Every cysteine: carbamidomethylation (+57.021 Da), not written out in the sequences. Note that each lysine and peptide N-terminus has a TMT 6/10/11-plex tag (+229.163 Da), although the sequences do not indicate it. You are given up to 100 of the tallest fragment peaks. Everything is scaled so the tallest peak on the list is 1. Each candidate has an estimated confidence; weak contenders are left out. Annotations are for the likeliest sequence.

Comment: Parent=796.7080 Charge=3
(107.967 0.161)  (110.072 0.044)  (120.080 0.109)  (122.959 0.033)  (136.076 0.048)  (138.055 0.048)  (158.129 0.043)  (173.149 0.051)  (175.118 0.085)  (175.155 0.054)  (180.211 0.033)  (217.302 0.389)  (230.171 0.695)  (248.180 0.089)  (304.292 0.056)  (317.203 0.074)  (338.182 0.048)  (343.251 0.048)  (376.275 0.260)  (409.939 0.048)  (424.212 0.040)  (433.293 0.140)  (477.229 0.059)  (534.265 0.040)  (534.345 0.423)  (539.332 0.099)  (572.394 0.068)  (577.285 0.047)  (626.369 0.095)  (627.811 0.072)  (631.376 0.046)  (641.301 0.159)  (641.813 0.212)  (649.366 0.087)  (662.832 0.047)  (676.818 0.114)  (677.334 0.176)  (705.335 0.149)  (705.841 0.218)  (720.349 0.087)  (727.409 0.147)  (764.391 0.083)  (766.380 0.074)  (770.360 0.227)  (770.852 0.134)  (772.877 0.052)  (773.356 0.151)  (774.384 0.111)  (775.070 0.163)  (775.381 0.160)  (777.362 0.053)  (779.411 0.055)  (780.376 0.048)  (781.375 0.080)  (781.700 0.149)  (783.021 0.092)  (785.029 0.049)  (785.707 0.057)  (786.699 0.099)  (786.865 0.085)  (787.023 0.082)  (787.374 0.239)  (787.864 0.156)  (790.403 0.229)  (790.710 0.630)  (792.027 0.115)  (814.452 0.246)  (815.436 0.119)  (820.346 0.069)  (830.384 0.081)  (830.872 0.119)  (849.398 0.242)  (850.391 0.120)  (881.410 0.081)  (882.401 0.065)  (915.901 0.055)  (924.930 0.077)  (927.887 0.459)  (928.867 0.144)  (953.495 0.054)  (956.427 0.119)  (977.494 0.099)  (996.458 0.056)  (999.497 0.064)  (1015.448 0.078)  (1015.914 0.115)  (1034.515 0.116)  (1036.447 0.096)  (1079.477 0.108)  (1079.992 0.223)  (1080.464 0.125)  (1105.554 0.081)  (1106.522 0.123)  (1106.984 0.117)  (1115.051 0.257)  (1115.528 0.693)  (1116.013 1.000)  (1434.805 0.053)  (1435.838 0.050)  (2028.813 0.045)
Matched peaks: {"y1": 376.275, "y2": 433.293, "y3": 534.345, "y13(2+)": 770.360, "y17(2+)": 956.427, "y18(2+)": 1036.447, "b1": 317.203, "b2": 477.229, "b5": 720.349, "b6": 849.398, "b7": 996.458, "parent-H2O(3+)": 790.710, "imm. F": 120.080, "tag ion": 230.171}
Proposed peptides: {"SCSGVEFSTSGSSNTDTGK and a sodium ion in place of a proton (+21.982 Da), position not fixed by the fragments": "low"}
Measured neutral mass: 2387.102 Da

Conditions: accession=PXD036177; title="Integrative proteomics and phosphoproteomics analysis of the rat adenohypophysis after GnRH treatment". Taxonomy: Rattus norvegicus. Recorded for this sample: material: adenohypophysis; multiplexed conditions: negative control and GnRH (gonadorelin) treated. Proteolysis was carried out with trypsin. Note that the data were acquired on Q Exactive HF with HCD fragmentation.